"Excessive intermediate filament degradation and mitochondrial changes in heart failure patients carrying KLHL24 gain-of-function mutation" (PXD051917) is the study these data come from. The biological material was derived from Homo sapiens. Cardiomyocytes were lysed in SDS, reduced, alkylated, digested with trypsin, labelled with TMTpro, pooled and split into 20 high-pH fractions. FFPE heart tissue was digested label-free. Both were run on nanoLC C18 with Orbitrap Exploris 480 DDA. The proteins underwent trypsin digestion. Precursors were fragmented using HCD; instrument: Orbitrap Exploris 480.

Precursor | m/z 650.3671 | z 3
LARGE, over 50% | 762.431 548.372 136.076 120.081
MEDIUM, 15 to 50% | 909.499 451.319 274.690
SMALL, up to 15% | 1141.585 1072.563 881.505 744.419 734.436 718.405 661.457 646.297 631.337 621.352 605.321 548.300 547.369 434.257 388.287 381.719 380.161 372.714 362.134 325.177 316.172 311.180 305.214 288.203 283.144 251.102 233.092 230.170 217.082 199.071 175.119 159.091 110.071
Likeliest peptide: (+304.21)-ENTLFYSEIPK(+304.21)
Reliability: almost certain, 99%
Mods: a TMTpro tag on the N-terminus and a TMTpro tag on K11
Chemical formula: C78[13C]14H143N15[15N]4O26
Calculated mass: 1948.0803 Da
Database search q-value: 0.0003
Source protein: Dipeptidyl peptidase 8 (DPP8, Q6V1X1)
Location: 110-120
Precursor neutral mass: 1948.079 Da
Annotation: {"120.081": "Imm-F", "136.076": "Imm-Y", "199.071": "int(SE-H2O)", "217.082": "int(SE)", "233.092": "int(YS-H2O)", "251.102": "int(YS)", "274.690": "y(2)^2", "305.214": "cleaved tag", "434.257": "b(1)", "451.319": "y(1)", "548.300": "b(2)", "548.372": "y(2)", "621.352": "a(3)", "631.337": "b(3)-H2O", "661.457": "y(3)", "734.436": "a(4)", "744.419": "b(4)-H2O", "762.431": "b(4)", "881.505": "a(5)", "909.499": "b(5)", "1072.563": "b(6)", "1141.585": "b(7)-H2O"}